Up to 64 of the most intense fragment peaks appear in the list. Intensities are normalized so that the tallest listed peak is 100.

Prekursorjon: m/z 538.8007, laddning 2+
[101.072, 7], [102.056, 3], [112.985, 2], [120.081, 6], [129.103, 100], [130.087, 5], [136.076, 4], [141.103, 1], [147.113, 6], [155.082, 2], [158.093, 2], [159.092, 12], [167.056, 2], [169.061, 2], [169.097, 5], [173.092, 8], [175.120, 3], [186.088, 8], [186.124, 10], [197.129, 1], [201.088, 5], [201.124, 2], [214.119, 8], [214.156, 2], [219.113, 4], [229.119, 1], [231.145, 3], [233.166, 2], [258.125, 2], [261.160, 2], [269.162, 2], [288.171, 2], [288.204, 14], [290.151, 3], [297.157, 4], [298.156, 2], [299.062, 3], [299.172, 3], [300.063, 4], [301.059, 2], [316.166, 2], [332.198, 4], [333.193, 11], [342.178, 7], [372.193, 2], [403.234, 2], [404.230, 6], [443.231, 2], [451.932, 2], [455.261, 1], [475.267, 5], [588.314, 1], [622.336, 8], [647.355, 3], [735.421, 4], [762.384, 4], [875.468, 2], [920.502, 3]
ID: (cam)-VGQIFAAWK (confidence 90%)
Elemental formula: C52H77N13O12
Calculated mass: 1075.5815 Da
Error: +5.0 ppm
Matched intensity: 71%
Bond coverage: 8 of 8
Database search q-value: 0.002
Neutral mass: 1075.587 Da
Order taken from the database: none
Peaks accounted for: immonium Q 101.072; immonium F 120.081; a1 129.103; y1-NH3 130.087; y1 147.113; internal GQ-CO 158.093; immonium W 159.092; internal GQ 186.088; a2 186.124; b2 214.119; internal FA 219.113; internal IF-CO 233.166; internal AW 258.125; internal IF 261.160; internal FAA 290.151; internal GQI 299.172; y2-NH3 316.166; internal IFA 332.198; y2 333.193; b3 342.178; internal IFAA 403.234; y3 404.230; b4 455.261; y4 475.267; y5 622.336; y6 735.421; y8 920.502

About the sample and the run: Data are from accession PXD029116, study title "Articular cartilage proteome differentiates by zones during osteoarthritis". The sample analysed here came from Homo sapiens. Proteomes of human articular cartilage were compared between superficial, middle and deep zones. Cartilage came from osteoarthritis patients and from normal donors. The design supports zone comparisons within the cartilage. Experimental condition: material: articular cartilage; extract: deep zone. Digestion protease: trypsin. Instrument of acquisition: Q Exactive.